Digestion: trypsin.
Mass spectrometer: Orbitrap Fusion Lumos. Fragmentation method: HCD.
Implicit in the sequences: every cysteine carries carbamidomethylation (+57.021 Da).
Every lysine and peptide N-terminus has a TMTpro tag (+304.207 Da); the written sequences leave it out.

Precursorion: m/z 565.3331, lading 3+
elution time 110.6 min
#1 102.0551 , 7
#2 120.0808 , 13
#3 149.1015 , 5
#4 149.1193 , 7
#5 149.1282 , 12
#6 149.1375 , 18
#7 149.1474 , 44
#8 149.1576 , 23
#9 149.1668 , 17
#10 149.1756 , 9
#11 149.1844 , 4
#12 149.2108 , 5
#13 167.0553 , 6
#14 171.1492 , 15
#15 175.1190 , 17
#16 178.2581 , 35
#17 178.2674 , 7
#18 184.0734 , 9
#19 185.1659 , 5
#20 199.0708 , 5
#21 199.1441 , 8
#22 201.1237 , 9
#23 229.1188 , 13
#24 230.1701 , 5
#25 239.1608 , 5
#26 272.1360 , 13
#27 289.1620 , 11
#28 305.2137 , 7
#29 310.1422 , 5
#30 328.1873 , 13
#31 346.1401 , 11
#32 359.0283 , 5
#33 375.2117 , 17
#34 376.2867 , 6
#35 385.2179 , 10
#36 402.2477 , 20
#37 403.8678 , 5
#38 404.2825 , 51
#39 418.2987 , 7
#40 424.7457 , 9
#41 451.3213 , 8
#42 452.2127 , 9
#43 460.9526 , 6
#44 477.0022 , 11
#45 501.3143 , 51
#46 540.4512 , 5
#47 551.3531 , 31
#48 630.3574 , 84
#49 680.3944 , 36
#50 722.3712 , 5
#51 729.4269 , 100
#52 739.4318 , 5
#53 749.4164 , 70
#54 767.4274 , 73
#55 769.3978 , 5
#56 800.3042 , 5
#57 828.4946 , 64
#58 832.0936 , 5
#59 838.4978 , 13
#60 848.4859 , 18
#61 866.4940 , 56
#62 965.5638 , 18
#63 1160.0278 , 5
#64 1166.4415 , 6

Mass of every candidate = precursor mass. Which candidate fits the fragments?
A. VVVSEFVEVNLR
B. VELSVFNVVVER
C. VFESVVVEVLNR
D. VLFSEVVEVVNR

C, VFESVVVEVLNR. b and y ions matched in the spectrum: 7 for A, 2 for B, 13 for C and 3 for D.

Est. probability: 99%
Assignments:
175.1190: y1
289.1620: y2
402.2477: y3
501.3143: y4
630.3574: y5
729.4269: y6
828.4946: y7
404.2825: b1
551.3531: b2
680.3944: b3
767.4274: b4
866.4940: b5
965.5638: b6
272.1360: y2-NH3
385.2179: y3-NH3
749.4164: b4-H2O
848.4859: b5-H2O
376.2867: a1
739.4318: a4
838.4978: a5
171.1492: int(VV-CO)
199.1441: int(VV)
201.1237: int(VE-CO)
229.1188: int(VE)
328.1873: int(VVE)
102.0551: Imm-E
120.0808: Imm-F
305.2137: whole tag